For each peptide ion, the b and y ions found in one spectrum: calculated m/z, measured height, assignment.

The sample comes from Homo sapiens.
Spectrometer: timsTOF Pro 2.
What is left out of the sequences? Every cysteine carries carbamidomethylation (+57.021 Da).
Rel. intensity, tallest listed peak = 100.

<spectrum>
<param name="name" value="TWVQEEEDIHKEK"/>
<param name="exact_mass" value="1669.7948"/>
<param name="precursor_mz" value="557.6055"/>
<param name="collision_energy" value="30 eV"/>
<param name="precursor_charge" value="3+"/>
<mz>288.134 404.250 449.735 514.256 541.309 578.778 634.283 642.807 644.304 654.393 692.341 769.420 785.381 1027.505 1156.548</mz>
<h>36 36 47 52 42 53 100 43 40 24 70 41 41 29 29</h>
<ion>"b2" "y3" "y7++" "y8++" "y4" "y9++" "b10++" "y10++" "b5" "y5" "y11++" "y6" "y12++" "y8" "y9"</ion>
</spectrum>

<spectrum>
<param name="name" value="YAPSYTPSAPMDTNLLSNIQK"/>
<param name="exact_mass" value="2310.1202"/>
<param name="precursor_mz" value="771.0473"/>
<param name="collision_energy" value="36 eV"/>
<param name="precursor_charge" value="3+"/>
<mz>275.171 332.160 388.255 419.193 465.274 502.298 515.798 582.256 589.330 683.304 687.358 702.414 722.877 814.919 815.499 867.388 929.541 938.425 1030.589 1039.017 1145.616 1166.519 1276.657 1373.709</mz>
<h>51 33 36 45 27 38 54 42 56 31 20 100 53 36 31 33 24 21 23 13 27 27 17 36</h>
<ion>"y2" "b3" "y3" "b4" "y8++" "y4" "y9++" "b5" "y5" "b6" "y12++" "y6" "y13++" "y15++" "y7" "b8" "y8" "b9" "y9" "y19++" "y10" "b11" "y11" "y12"</ion>
</spectrum>

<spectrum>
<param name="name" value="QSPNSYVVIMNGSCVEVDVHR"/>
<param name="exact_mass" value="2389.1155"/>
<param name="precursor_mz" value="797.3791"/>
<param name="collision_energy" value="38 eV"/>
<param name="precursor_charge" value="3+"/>
<mz>312.178 411.246 514.226 526.273 550.761 579.272 625.342 677.289 701.814 754.384 758.356 776.357 807.890 853.453 857.424 875.426 938.956 988.510 1013.483 1088.020 1100.515 1157.537 1271.580 1402.620 1515.704</mz>
<h>39 35 29 28 31 39 39 22 100 42 40 58 27 40 51 58 43 32 30 36 20 21 31 4 23</h>
<ion>"y2" "y3" "b5" "y4" "y9++" "y10++" "y5" "b6" "y12++" "y6" "y13++" "b7" "y14++" "y7" "y15++" "b8" "y16++" "b9" "y8" "y19++" "y9" "y10" "y11" "y12" "y13"</ion>
</spectrum>

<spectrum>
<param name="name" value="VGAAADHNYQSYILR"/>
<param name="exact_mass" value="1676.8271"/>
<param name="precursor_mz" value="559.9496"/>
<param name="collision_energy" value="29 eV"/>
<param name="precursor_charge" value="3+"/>
<mz>228.134 299.171 401.287 450.204 514.233 564.350 597.307 639.281 651.382 654.820 690.339 725.857 761.376 779.441 789.887 899.401 942.504 1056.547 1379.670</mz>
<h>33 22 19 30 21 18 26 18 30 41 36 30 51 31 100 20 13 19 21</h>
<ion>"b3" "b4" "y3" "b9++" "b10++" "y4" "y9++" "b12++" "y5" "y10++" "y11++" "y12++" "y13++" "y6" "y14++" "b9" "y7" "y8" "y11"</ion>
</spectrum>

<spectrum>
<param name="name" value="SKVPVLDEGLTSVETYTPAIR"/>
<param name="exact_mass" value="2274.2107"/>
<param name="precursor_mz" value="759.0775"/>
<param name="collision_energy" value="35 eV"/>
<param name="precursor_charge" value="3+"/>
<mz>216.134 315.203 359.240 411.229 412.255 456.293 475.751 511.324 525.285 557.341 570.319 613.835 624.408 663.369 720.404 727.891 739.435 778.414 821.452 826.412 859.946 868.477 910.470 925.499 932.489 950.494 981.015 994.515 1030.549 1038.583 1049.563 1136.595 1139.631 1226.663 1237.642 1325.731</mz>
<h>16 20 22 17 13 73 20 21 42 86 19 28 21 31 22 21 14 13 66 9 29 9 37 9 24 100 20 16 16 29 15 12 15 15 8 12</h>
<ion>"b2" "b3" "y3" "y7++" "b4" "y4" "y8++" "b5" "y9++" "y5" "b11++" "b12++" "b6" "b13++" "y6" "b14++" "b7" "b15++" "y7" "y15++" "b16++" "b8" "b17++" "b9" "y17++" "y8" "y18++" "b19++" "y19++" "b10" "y9" "y10" "b11" "b12" "y11" "b13"</ion>
</spectrum>

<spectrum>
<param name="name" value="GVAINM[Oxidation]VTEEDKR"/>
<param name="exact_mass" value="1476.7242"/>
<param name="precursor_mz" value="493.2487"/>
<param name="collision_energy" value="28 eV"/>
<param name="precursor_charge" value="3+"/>
<mz>303.214 512.242 547.283 569.264 625.806 661.324 676.326 777.374 876.442 1023.478 1137.521</mz>
<h>54 100 73 80 21 86 35 69 49 42 24</h>
<ion>"y2" "y8++" "y4" "y9++" "y10++" "y11++" "y5" "y6" "y7" "y8" "y9"</ion>
</spectrum>

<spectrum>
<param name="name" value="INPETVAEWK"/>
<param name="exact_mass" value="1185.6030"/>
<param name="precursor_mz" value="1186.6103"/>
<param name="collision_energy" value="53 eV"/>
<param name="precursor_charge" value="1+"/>
<mz>632.340 654.346 725.383 733.388 854.425 959.483 1040.505</mz>
<h>62 56 100 60 40 41 44</h>
<ion>"y5" "b6" "b7" "y6" "b8" "y8" "b9"</ion>
</spectrum>

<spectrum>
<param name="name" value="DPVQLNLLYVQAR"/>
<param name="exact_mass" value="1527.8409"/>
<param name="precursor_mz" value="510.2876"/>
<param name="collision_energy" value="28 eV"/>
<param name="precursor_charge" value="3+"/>
<mz>374.215 375.219 440.214 473.283 553.298 636.346 667.341 749.430 780.425 862.515 893.509</mz>
<h>30 38 53 100 29 96 36 23 91 42 27</h>
<ion>"y3" "y6++" "b4" "y4" "b5" "y5" "b6" "y6" "b7" "y7" "b8"</ion>
</spectrum>

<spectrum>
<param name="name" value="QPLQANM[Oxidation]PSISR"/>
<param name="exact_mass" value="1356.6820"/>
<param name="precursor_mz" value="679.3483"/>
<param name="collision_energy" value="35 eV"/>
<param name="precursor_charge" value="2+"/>
<mz>339.203 538.298 559.320 706.355 820.398 891.435 1019.494 1132.578</mz>
<h>95 68 100 66 55 79 75 83</h>
<ion>"b3" "b5" "y5" "y6" "y7" "y8" "y9" "y10"</ion>
</spectrum>

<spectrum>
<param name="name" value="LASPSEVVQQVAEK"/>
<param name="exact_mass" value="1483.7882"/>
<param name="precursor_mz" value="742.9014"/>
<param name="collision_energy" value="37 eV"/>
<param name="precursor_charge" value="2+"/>
<mz>574.320 585.288 702.378 783.425 801.446 900.515 1029.557 1039.542</mz>
<h>79 83 100 63 70 39 87 33</h>
<ion>"y5" "b6" "y6" "b8" "y7" "y8" "y9" "b10"</ion>
</spectrum>

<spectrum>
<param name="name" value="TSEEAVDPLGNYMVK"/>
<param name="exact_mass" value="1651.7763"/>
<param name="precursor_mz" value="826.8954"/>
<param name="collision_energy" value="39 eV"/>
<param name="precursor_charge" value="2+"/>
<mz>318.130 447.172 518.209 540.285 617.278 654.328 711.349 732.305 824.433 829.357 921.486 942.441 1036.513 1135.582 1206.619 1335.661</mz>
<h>89 78 83 48 62 59 70 72 46 21 86 55 100 35 64 49</h>
<ion>"b3" "b4" "b5" "y4" "b6" "y5" "y6" "b7" "y7" "b8" "y8" "b9" "y9" "y10" "y11" "y12"</ion>
</spectrum>

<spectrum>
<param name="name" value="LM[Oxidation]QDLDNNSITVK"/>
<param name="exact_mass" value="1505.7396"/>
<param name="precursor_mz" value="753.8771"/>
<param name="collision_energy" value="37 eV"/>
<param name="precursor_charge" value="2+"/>
<mz>246.181 347.229 389.185 460.313 504.212 547.345 617.296 661.388 732.323 775.431 846.366 890.458 960.409 1003.542 1118.569 1246.627</mz>
<h>36 66 100 24 51 41 28 35 58 70 39 36 15 48 49 24</h>
<ion>"y2" "y3" "b3" "y4" "b4" "y5" "b5" "y6" "b6" "y7" "b7" "y8" "b8" "y9" "y10" "y11"</ion>
</spectrum>

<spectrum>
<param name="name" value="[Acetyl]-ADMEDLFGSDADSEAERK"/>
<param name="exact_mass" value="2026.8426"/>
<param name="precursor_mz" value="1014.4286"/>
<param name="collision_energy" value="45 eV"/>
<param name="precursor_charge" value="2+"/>
<mz>360.122 503.294 604.192 717.276 719.368 834.395 864.344 905.432 1107.491 1164.513 1311.581</mz>
<h>84 60 89 73 100 61 58 38 91 42 61</h>
<ion>"b3" "y4" "b5" "b6" "y6" "y7" "b7" "y8" "y10" "y11" "y12"</ion>
</spectrum>